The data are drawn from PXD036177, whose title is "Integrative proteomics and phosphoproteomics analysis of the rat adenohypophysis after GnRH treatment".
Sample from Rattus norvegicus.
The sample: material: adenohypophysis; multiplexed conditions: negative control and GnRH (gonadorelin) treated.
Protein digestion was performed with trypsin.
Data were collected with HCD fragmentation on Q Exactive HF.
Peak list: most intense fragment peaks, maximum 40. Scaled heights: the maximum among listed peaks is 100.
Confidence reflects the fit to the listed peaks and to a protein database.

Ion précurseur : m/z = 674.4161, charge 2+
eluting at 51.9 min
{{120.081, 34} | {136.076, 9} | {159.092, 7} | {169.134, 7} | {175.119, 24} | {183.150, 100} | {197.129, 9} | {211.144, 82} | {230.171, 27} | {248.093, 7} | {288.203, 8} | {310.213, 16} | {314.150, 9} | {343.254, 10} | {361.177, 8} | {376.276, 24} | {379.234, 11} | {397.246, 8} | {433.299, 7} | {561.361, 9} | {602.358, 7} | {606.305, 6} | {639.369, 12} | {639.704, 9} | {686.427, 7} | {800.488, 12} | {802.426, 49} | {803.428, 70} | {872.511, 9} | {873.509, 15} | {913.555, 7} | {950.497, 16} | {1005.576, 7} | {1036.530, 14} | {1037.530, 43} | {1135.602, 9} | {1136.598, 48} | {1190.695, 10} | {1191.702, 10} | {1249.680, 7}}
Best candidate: [TMT6plex]-LLTELNFLR
Confidence: 90%
Also possible: n/a
Theoretical neutral mass: 1346.8125 Da
Backbone bonds with an ion: 5 of 8
Taxon: Rattus norvegicus
Precursor neutral mass: 1346.818 Da
Residues the ladder does not order: L2-E4, L5-N6
Fragment matches:
m/z 120.081: immonium F
m/z 230.171: tag ion
m/z 175.119: y1
m/z 343.254: b1
m/z 288.203: y2
m/z 913.555: b6
m/z 686.427: b4
m/z 1005.576: y8